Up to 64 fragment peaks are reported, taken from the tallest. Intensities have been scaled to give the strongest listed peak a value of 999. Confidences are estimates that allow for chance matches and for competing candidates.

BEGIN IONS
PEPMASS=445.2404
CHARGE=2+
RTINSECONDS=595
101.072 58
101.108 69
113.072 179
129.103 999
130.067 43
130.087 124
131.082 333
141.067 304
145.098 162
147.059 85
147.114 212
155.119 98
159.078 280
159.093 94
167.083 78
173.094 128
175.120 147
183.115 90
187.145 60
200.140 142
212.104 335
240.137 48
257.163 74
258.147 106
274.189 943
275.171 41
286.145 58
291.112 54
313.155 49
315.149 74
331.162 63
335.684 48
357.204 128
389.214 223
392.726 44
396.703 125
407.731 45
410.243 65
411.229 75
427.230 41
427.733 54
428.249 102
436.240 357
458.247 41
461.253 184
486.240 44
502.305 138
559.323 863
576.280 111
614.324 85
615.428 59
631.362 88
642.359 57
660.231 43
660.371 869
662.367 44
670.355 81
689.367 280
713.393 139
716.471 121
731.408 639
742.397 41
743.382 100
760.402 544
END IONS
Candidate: GTATGIDVR (confidence 90%)
Elemental formula: C36H64N12O14; Calculated monoisotopic mass: 888.4665 Da; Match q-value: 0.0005; Protein's organism: Acididesulfobacillus acetoxydans; Residues whose order the peaks leave open: G1-T2
Explained peaks:
| m/z | ion |
|---|---|
| 274.189 | y(2) |
| 660.371 | y(6) |
| 559.323 | y(5) |
| 731.408 | y(7) |
| 436.240 | p-H2O(2+) |
| 212.104 | b(3)-H2O |
| 131.082 | a(2) |
| 141.067 | b(2)-H2O |
| 159.078 | b(2) |
| 389.214 | y(3) |
| 145.098 | internal-TA-CO |
| 175.120 | y(1) |
| 713.393 | y(7)-H2O |
| 502.305 | y(4) |
| 357.204 | y(7)-H2O(2+) |
| 173.094 | internal-TA |
| 257.163 | y(2)-NH3 |
| 331.162 | b(4) |
| 642.359 | y(6)-H2O |
| 313.155 | b(4)-H2O |
| 407.731 | y(8)-H2O(2+) |

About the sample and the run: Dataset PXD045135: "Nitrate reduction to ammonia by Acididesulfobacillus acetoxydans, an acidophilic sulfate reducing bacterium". The origin of the sample is Acididesulfobacillus acetoxydans. Conditions of this sample: strain: DSM 29876; material: cells; medium: anoxic basal medium with glycerol and yeast extract; time: mid-exponential phase; treatment: sulfate as electron acceptor (20 mM sulfate). enzyme=trypsin. For these measurements the instrument was Orbitrap Exploris 480 and fragmentation was done by HCD.